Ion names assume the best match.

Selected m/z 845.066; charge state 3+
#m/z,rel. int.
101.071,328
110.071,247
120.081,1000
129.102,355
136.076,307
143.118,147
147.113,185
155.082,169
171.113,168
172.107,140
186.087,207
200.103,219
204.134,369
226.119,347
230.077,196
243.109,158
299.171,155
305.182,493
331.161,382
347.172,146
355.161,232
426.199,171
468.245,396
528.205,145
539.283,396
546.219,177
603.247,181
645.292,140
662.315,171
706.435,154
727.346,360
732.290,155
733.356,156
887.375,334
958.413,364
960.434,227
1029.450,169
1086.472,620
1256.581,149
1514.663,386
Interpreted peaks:
147.11  y1
204.13  y2
305.18  y3
468.25  y4
539.28  y5
727.35  y7
887.38  y8
958.41  y9
1029.45  y10
1086.47  y11
1256.58  y13
200.10  b2
347.17  b3
662.32  b6
733.36  b7
129.10  y1-H2O
546.22  b5-NH3
645.29  b6-NH3
960.43  b10-H2O
101.07  a1
172.11  a2
143.12  VA-CO internal
171.11  VA internal
186.09  GQ internal
243.11  GQG internal
299.17  LGQ internal
120.08  immonium F
136.08  immonium Y
Proposed peptides:
- QAFTDVATGSLGQGLGAAC(cam)GMAYTGK at M+1 (fairly confident, 90%)
Modified residues: carbamidomethylation on C19; Molecular formula: C107H170N30O37S2; Share of listed intensity explained: 74%; Source protein: Transketolase (TKT, P29401); Residues: 115-140; Protein's organism: Homo sapiens; Neutral mass: 2532.176 Da (M+1 peak)

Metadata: The sample comes from Homo sapiens. The proteins had been digested by trypsin. Fragmentation method: HCD.